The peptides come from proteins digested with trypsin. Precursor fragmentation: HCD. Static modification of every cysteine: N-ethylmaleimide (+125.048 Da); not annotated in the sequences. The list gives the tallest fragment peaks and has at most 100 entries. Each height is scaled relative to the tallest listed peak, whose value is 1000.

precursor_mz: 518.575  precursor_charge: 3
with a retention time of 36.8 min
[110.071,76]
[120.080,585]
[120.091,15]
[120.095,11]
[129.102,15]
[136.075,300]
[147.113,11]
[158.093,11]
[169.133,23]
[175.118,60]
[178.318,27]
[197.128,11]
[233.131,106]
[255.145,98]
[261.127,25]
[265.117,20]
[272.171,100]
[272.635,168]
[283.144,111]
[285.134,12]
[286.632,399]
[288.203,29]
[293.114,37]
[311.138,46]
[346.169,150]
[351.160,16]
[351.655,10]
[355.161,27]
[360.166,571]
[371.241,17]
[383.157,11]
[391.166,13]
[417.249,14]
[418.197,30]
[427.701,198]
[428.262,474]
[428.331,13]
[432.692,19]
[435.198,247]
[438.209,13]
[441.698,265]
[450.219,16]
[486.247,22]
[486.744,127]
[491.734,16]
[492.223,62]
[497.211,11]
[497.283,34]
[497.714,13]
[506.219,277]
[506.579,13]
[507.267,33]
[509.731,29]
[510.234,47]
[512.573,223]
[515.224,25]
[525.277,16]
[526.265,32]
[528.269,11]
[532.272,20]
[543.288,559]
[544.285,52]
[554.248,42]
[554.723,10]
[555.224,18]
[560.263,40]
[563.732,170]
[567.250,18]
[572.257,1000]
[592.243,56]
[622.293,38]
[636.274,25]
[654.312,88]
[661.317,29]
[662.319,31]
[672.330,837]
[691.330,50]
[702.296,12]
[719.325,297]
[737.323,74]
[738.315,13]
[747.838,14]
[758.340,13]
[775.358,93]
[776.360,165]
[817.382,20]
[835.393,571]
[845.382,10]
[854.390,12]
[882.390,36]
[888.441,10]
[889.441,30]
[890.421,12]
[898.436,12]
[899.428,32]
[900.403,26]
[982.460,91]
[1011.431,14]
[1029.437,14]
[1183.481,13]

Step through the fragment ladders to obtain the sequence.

From precursor m/z 518.575 and charge 3+, the neutral mass comes to 1552.703 Da.

Starting from water plus a proton (19.018), the y series reads from the C-terminus:
y1 175.118: +156.100 = R
y2 272.171: +97.053 = P
y3 371.241: +99.070 = V
y4 428.262: +57.021 = G
y5 543.288: +115.026 = perhaps D
y6 672.330: +129.042 = E
y7 835.393: +163.063 = Y
y8 982.460: +147.067 = F
Subtract the last y ion from the whole peptide (MH+): 571.25 = a gap, not read here

b fragments, read from the N-terminus, starting with one proton (1.007):
b? 435.198: +434.191 = a gap, not read here
b? 572.257: +137.059 = H
b? 719.325: +147.068 = F
b? 882.390: +163.065 = Y
b? 1011.431: +129.041 = E
b? 1183.481: +172.050 = a gap that may be D + G (this step gives no order)
(MH+ - H2O) less the final b ion: 352.22 = a gap, not read here

These steps get as far as [gap 434.191]HFYE[gap 115.026]GVPR, leaving the gaps open.

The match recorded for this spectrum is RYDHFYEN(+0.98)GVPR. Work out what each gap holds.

434.191 Da is RYD, whose residues add up to 434.191.
115.026 Da is N(+0.98), whose residues add up to 115.027.
Peptide mass: 1552.706 Da (calculated).

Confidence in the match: 99%
Fragment matches:
mz,ion
110.071,imm H
120.080,imm F
136.075,imm Y
158.093,y1-NH3+
169.133,internal VP-CO
175.118,y1+
197.128,internal VP
255.145,y2-NH3+
265.117,internal YE-CO
272.171,y2+
283.144,internal FY-CO
285.134,internal HF
286.632,b4++
293.114,internal YE
311.138,internal FY
351.160,b5-H2O++
351.655,b5-NH3++
360.166,b5++
371.241,y3+
418.197,y7++
428.262,y4+
432.692,b6-H2O++
435.198,b3+
441.698,b6++
491.734,y8++
497.211,b7-H2O++
497.714,b7-H2O++ iso1
506.219,b7++
512.573,parent-H2O+++
526.265,y5-NH3+
543.288,y5+
554.248,b4-H2O+
554.723,b8-H2O++
560.263,y9++
563.732,b8++
572.257,b4+
592.243,b9++
672.330,y6+
691.330,a5+
702.296,b5-NH3+
719.325,b5+
817.382,y7-H2O+
835.393,y7+
854.390,a6+
882.390,b6+
982.460,y8+
1011.431,b7+
1183.481,b9+